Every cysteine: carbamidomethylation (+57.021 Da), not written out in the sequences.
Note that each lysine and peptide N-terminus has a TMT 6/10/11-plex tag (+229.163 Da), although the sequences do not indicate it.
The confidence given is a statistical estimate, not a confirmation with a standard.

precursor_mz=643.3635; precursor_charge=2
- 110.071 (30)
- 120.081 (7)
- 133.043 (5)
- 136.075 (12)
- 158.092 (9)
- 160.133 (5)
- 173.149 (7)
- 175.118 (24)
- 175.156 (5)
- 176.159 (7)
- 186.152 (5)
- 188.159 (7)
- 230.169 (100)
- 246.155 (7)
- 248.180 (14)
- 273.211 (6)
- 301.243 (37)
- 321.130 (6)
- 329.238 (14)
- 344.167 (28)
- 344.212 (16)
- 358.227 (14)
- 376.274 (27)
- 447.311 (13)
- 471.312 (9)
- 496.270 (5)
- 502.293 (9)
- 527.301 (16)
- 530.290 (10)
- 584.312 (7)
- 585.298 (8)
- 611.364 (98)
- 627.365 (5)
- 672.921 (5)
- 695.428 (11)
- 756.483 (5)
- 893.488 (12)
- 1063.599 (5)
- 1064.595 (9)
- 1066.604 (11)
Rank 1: VM(+15.99)DFTAK
P(correct): 0.98
Molecular formula: C52[13C]8H98N10[15N]2O16S; Share of listed intensity explained: 53%; Bonds covered: 4 of 6; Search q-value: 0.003; Species: Mus musculus; Precursor neutral mass: 1284.712 Da; Residues the ladder does not order: M2-D3, F4-T5
Peak labels: {"y1": 376.274, "y2": 447.311, "y4": 695.428, "b1": 329.238, "y6-CH4SO": 893.488, "b3-CH4SO": 527.301, "a1": 301.243, "precursor-CH4SO^2": 611.364, "immonium F": 120.081, "whole tag": 230.169}

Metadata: The sample analysed here came from Mus musculus. The sample: material: CD4+ T cell blasts; extract: streptavidin affinity purification; mixed: p110δ-AviTag vs control pull-down, unstimulated vs TCR-stimulated. Digestion: trypsin. For these measurements the instrument was Q Exactive Plus and fragmentation was done by HCD.